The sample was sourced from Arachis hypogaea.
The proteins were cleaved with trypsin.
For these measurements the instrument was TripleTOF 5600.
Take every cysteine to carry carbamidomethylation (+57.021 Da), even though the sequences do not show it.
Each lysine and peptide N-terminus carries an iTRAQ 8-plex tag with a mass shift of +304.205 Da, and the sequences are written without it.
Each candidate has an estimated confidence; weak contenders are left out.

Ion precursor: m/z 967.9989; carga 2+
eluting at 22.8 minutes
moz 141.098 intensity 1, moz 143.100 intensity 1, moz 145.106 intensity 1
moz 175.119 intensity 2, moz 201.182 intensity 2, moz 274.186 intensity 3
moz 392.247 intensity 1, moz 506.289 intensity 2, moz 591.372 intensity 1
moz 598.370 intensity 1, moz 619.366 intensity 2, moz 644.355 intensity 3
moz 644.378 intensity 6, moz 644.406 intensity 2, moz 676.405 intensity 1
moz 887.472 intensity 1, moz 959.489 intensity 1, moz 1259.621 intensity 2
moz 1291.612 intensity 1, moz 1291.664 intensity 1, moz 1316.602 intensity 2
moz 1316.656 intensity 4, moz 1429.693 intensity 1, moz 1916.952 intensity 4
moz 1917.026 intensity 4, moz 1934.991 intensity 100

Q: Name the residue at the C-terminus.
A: Arginine, i.e. R.

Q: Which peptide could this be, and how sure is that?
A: {"SNLGGWEQDQLEVR": 0.99}

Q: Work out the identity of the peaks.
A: 175.119 [y1], 274.186 [y2], 392.247 [b1], 506.289 [b2], 591.372 [a3], 619.366 [b3], 644.378 [y5], 676.405 [b4], 887.472 [y7], 959.489 [parent-NH3^2+], 1259.621 [y10], 1291.612 [b9], 1316.602 [y11], 1429.693 [y12], 1934.991 [parent]

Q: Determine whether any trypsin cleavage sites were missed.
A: No missed cleavages.

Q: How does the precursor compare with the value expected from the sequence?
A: Theoretical m/z 967.9973; mass error +1.6 ppm.

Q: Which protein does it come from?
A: Uncharacterized protein (Ahy_B09g099268, A0A444XTH0), residues 89 to 102.